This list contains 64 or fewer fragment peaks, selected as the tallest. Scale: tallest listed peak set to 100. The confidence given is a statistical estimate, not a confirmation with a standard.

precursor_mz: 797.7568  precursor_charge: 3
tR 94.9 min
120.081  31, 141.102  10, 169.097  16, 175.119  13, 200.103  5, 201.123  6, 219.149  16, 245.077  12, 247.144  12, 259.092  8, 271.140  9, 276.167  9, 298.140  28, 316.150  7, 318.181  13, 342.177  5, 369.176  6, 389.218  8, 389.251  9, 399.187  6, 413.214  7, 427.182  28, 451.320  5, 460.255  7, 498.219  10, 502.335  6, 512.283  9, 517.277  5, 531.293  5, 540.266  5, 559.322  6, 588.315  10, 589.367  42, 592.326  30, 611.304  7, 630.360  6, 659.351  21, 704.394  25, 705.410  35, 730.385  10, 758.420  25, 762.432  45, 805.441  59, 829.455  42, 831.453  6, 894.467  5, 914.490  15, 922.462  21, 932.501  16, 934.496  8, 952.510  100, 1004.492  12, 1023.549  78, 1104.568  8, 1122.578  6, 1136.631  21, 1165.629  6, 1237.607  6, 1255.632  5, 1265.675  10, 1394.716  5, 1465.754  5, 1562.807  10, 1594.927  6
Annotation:
ion	m/z
y1	175.12
y2	276.17
y3	389.25
y4	502.34
y5	589.37
y6	704.39
y7	805.44
y8	952.51
y9	1023.55
y10	1136.63
y11	1265.68
y12	1394.72
y13	1465.75
y14	1562.81
b2	247.14
b3	318.18
b4	389.22
b5	517.28
b6	588.32
b7	659.35
b8	758.42
b9	829.46
b13	1255.63
y8-H2O	934.50
a2	219.15
internal AP-CO	141.10
internal AP	169.10
internal AQ	200.10
internal SL	201.12
internal EE	259.09
internal AAQ	271.14
internal PAE	298.14
internal DSL	316.15
internal AAQA	342.18
internal APAE	369.18
internal PAEE	427.18
internal PAEEL	540.27
internal PAEELA	611.30
immonium F	120.08
Candidate: FVAAQAAVAPAEELAFTDSLITR (prob. 99%)
PTMs: none; Molecular formula: C108H171N27O34; Monoisotopic mass: 2390.2482 Da; Mass error: +0.2 ppm; Backbone bonds with an ion: 21 of 22; Residues whose order the peaks leave open: F1-V2

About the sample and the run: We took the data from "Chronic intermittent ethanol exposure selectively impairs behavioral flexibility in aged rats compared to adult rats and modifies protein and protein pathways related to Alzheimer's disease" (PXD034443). Derived from Rattus norvegicus. Conditions of this sample: material: hippocampus; time: young adult (8 weeks old at start); tmt mix: ethanol gavage and water gavage rats; fraction: 18. The peptides result from digestion with trypsin. Instrument: Q Exactive HF.